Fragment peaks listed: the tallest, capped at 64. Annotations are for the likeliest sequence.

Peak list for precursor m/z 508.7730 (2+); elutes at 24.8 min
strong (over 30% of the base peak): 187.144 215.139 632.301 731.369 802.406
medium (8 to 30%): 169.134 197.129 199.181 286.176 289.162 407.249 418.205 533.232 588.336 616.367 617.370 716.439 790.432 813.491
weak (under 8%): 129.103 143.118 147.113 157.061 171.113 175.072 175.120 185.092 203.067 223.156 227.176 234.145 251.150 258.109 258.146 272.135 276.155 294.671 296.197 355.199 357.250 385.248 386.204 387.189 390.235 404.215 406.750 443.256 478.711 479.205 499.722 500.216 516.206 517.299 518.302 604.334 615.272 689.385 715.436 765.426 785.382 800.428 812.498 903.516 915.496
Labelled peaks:
- y1 +R, 175.120
- y2 +N, 289.162
- y3 +E, 418.205
- y4 +D, 533.232
- y5 +V, 632.301
- y6 +V, 731.369
- y7 +A, 802.406
- y8 +L, 915.496
- b2 +TL, 215.139
- b3 +A, 286.176
- b4 +V, 385.248
- y2-NH3, 272.135
- y4-NH3, 516.206
- y5-NH3, 615.272
- y7-NH3, 785.382
- b2-H2O, 197.129
- a2, 187.144
- a4, 357.250
- int. AV-CO, 143.118
- int. AV, 171.113
Candidate: TLAVVDENR [99%]
Mods: none
Chemical formula: C42H73N13O16
Calculated mass: 1015.5298 Da
Cleavages seen: 8 of 8
Precursor neutral mass: 1015.531 Da
Probable co-eluting peptide: ILTTPTGVSK [z=2] - y1 147.113, b2 227.176, y2 234.145, y4 390.235, y6 588.336, y7 689.385, y8 790.432, y9 903.516

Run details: Taxon: Moorella thermoacetica ATCC 39073. The sample: strain: ATCC 39073. Digestion: trypsin. The measurements used Orbitrap Fusion Lumos as the mass spectrometer and HCD for fragmentation.